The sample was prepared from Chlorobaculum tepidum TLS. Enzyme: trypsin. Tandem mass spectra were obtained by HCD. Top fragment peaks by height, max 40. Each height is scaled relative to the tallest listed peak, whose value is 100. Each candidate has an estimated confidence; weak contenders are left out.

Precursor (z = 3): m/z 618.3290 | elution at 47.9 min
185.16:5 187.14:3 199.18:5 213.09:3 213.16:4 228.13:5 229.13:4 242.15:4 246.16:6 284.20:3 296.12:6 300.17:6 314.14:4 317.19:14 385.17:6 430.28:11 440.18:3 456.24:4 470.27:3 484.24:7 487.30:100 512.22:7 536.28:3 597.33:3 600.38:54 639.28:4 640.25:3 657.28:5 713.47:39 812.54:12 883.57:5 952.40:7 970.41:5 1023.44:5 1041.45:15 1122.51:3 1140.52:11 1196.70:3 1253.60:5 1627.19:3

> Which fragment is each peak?
y2+ +AR (246.16), y3+ +A (317.19), y4+ +L (430.28), y5+ +G (487.30), y6+ +L (600.38), y7+ +L (713.47), y8+ +V (812.54), y9+ +A (883.57), y12+ +PDT (1196.70), b3+ +GGL (228.13), b7+ (657.28), b10+ +PDT (970.41), b11+ +A (1041.45), b12+ +V (1140.52), b13+ +L (1253.60), y2-NH3+ (229.13), y3-NH3+ (300.17), y5-NH3+ (470.27), b5-NH3+ (440.18), b7-H2O+ (639.28), b7-NH3+ (640.25), b10-H2O+ (952.40), b11-H2O+ (1023.44), b12-H2O+ (1122.51), internal-VL-CO (185.16), internal-PD (213.09), internal-VL (213.16), internal-GLA (242.15), internal-AVL (284.20), internal-PDT-H2O (296.12), internal-PDT (314.14), internal-PDTA (385.17), internal-PDTAV (484.24), internal-PDTAVL (597.33)

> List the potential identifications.
GGLNDAEPDTAVLLGLAAR - 0.99